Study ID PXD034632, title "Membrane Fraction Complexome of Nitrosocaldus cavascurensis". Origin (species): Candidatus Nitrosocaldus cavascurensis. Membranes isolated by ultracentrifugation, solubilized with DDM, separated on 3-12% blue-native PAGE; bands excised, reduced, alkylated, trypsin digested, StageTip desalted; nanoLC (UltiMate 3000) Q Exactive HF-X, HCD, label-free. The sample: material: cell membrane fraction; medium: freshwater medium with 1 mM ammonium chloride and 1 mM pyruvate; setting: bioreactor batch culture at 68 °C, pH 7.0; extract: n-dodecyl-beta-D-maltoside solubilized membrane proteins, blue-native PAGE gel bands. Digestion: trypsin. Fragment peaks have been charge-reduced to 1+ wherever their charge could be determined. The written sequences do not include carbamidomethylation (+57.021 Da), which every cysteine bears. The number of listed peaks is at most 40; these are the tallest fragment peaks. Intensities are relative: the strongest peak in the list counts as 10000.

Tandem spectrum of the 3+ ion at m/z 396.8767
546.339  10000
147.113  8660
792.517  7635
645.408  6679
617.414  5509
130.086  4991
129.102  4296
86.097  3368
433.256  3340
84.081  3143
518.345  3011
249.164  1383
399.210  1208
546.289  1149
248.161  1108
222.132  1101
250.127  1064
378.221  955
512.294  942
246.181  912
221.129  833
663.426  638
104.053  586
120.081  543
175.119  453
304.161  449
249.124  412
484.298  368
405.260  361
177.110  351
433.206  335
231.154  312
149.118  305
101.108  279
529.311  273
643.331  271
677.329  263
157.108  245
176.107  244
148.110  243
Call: RQNLMLEER
Probability: 90%
Could also be: none found
Molecular formula: C48H85N17O16S
Precursor mass error: +0.2 ppm
Bond coverage: 6 of 8
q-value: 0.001
Protein: Putative subtilase family protein (NCAV_0189, A0A2K5AP55)
Location: 865-873
Species: Candidatus Nitrosocaldus
Order taken from the database: R1-N3
Ions assigned:
ion	m/z
y1+	175.119
y2+	304.161
y3+	433.206
y4+	546.289
y5+	677.329
b3+	399.210
b4+	512.294
b5+	643.331
y1-H2O+	157.108
a4+	484.298
immonium L/I	86.097
immonium M	104.053